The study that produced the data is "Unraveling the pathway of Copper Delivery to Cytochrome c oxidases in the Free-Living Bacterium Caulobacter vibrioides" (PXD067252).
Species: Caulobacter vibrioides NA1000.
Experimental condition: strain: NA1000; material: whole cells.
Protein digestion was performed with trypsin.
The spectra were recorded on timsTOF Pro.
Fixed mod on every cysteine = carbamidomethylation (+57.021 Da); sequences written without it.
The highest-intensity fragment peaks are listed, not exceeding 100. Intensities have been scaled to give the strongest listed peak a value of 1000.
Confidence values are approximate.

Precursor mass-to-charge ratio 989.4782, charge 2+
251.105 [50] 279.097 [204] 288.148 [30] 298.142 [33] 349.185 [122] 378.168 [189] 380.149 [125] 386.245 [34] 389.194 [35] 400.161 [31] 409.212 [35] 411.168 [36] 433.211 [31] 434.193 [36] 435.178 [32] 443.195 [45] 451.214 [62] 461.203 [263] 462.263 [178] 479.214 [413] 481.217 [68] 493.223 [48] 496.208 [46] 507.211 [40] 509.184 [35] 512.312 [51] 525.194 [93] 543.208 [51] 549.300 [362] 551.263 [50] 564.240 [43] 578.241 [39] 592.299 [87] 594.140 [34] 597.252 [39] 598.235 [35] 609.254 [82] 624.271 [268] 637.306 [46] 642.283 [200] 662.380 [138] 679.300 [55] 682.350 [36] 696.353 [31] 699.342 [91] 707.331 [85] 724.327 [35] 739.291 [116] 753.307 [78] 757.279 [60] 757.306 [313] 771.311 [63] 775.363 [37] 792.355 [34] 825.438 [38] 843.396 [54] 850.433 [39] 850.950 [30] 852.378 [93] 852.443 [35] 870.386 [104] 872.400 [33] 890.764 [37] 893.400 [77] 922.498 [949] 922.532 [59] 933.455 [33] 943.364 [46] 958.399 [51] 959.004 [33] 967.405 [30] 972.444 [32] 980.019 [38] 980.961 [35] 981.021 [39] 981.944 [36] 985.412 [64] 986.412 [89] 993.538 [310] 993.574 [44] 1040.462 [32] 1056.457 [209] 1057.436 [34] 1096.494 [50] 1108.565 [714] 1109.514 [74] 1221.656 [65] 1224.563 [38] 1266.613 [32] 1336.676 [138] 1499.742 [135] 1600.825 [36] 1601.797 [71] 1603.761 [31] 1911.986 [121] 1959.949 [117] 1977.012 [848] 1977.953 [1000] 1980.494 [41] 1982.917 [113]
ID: YDVTYDIDAPYLSLSSR
Confidence in the match: 99%
Formula: C89H132N20O31
Intensity explained: 61%
From protein: TonB-dependent receptor SucA (CCNA_01194, A0A0H3C7C3)
Residues: 494-510
Observed mass: 1976.942 Da
Residues the ladder does not order: Y1-D2, S15-R17
Interpreted peaks:
| m/z | ion |
|---|---|
| 251.105 | a2 |
| 279.097 | b2 |
| 349.185 | y3 |
| 378.168 | b3 |
| 461.203 | b4-H2O |
| 462.263 | y4 |
| 479.214 | b4 |
| 507.211 | int YDID |
| 549.300 | y5 |
| 624.271 | b5-H2O |
| 642.283 | b5 |
| 662.380 | y6 |
| 739.291 | b6-H2O |
| 757.306 | b6 |
| 825.438 | y7 |
| 850.433 | y15²⁺ |
| 852.378 | b7-H2O |
| 870.386 | b7 |
| 922.498 | y8 |
| 967.405 | b8-H2O |
| 980.961 | precursor-NH3²⁺ |
| 985.412 | b8 |
| 993.538 | y9 |
| 1056.457 | b9 |
| 1108.565 | y10 |
| 1221.656 | y11 |
| 1336.676 | y12 |
| 1499.742 | y13 |
| 1977.953 | precursor |